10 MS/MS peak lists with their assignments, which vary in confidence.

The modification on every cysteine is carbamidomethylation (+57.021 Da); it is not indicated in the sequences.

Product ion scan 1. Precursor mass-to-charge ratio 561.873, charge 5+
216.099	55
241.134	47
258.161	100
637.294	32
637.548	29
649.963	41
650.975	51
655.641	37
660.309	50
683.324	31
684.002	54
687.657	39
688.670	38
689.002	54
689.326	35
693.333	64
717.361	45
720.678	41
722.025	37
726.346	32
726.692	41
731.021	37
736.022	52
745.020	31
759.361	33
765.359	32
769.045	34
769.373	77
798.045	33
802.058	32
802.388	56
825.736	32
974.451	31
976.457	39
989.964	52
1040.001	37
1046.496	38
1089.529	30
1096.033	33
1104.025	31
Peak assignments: -
Matches: no confident match

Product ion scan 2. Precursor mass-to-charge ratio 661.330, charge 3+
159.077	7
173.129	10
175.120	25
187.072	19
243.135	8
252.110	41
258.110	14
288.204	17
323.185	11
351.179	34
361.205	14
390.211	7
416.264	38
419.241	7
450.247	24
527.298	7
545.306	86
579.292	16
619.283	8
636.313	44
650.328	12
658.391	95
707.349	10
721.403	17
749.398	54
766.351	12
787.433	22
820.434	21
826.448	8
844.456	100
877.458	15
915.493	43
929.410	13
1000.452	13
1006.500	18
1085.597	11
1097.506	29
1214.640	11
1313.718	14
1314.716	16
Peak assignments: -
Matches: none found

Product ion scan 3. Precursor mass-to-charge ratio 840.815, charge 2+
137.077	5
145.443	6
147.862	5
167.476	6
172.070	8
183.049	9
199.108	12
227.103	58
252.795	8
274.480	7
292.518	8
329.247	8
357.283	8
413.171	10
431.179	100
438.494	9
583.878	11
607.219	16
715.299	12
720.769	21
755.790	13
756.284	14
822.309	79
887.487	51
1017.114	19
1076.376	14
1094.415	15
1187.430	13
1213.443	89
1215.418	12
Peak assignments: -
Matches: no reliable match

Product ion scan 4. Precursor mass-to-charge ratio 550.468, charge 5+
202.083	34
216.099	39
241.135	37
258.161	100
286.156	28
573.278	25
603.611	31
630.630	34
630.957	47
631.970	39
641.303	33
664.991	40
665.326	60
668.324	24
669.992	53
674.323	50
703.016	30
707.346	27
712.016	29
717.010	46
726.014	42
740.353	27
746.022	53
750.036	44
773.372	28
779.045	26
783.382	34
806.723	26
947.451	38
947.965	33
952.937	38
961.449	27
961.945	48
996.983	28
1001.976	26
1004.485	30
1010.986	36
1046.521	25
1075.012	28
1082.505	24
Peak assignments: -
Matches: no confident match

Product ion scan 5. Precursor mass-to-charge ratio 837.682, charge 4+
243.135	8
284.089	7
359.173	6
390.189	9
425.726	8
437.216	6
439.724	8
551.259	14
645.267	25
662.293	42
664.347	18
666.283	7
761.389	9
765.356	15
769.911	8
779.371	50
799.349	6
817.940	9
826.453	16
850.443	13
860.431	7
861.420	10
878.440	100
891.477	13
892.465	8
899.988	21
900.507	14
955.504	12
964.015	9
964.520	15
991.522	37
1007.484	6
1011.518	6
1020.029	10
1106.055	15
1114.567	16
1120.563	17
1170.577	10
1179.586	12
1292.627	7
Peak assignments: -
Matches: no peptide assigned

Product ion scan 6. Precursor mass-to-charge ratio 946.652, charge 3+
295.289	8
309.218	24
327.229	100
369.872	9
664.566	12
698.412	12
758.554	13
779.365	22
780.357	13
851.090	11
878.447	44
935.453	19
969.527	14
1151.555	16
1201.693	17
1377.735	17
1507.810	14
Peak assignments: -
Matches: unidentified

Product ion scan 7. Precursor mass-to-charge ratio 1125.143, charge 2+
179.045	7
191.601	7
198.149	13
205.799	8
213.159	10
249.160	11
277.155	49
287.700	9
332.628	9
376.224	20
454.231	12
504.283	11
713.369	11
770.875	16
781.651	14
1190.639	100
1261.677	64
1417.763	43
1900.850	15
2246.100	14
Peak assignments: -
Matches: no confident match

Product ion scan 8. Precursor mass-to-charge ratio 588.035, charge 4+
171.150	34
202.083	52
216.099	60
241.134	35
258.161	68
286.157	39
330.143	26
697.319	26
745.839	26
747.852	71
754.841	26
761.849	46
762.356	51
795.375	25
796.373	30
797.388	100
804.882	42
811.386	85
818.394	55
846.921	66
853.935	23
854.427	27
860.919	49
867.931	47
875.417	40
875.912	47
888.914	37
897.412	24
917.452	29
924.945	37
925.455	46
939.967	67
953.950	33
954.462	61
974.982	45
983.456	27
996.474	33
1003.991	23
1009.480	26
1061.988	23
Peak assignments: -
Matches: unassigned

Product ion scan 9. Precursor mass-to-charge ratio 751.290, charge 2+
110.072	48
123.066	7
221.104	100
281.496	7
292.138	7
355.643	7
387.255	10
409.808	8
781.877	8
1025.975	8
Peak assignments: -
Matches: none found

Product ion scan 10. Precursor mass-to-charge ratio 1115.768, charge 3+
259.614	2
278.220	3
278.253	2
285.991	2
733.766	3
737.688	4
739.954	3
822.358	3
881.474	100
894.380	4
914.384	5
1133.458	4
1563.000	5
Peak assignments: -
Matches: none found

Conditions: Sample organism: Homo sapiens. Measured on Q Exactive.